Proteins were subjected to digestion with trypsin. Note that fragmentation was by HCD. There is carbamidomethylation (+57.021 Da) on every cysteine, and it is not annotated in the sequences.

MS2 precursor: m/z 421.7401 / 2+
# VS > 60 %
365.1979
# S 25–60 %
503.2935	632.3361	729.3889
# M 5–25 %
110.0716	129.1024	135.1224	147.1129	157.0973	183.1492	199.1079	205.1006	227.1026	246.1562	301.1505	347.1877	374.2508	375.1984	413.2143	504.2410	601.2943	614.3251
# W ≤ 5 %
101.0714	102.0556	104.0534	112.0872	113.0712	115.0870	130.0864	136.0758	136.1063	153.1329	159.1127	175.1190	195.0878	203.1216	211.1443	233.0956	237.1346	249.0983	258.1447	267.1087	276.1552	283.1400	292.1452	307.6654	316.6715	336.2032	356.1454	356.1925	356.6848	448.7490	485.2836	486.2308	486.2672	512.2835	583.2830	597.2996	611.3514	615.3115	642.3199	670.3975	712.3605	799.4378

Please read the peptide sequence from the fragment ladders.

At charge 2+, a precursor m/z of 421.7401 gives a neutral mass of 841.466 Da.

Stepping through the y ions from the C-terminus, beginning from water plus a proton (19.018):
y1 147.1129: +128.0951 = K
y3 374.2508: +227.1379 = a gap that could be A + R, or L/I + N, or Q + V
y4 503.2935: +129.0427 = E
y5 632.3361: +129.0426 = E
y6 729.3889: +97.0528 = P
Gap between the last y ion and the whole peptide (MH+): 113.08 = L/I

Reading, N- to C-terminus: LPEE[227.1379]K (unresolved stretches are given as masses). L is written for L/I.

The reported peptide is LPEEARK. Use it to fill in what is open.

227.1379 Da is AR, whose residues add up to 227.138.
Calculated mass 841.466 Da; observed 841.466 Da.

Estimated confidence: firm
Peak assignments: 102.0556 = imm. E, 112.0872 = imm. R-NH3, 129.1024 = y1-H2O, 130.0864 = y1-NH3, 147.1129 = y1, 183.1492 = a2, 199.1079 = int PE-CO, 211.1443 = b2, 227.1026 = int PE, 307.6654 = y5-H2O^2, 316.6715 = y5^2, 356.1454 = int PEE, 356.1925 = y6-H2O^2, 356.6848 = y6-NH3^2, 365.1979 = y6^2, 374.2508 = y3, 485.2836 = y4-H2O, 486.2308 = int EEAR, 486.2672 = y4-NH3, 503.2935 = y4, 583.2830 = int PEEAR, 614.3251 = y5-H2O, 615.3115 = y5-NH3, 632.3361 = y5, 712.3605 = y6-NH3, 729.3889 = y6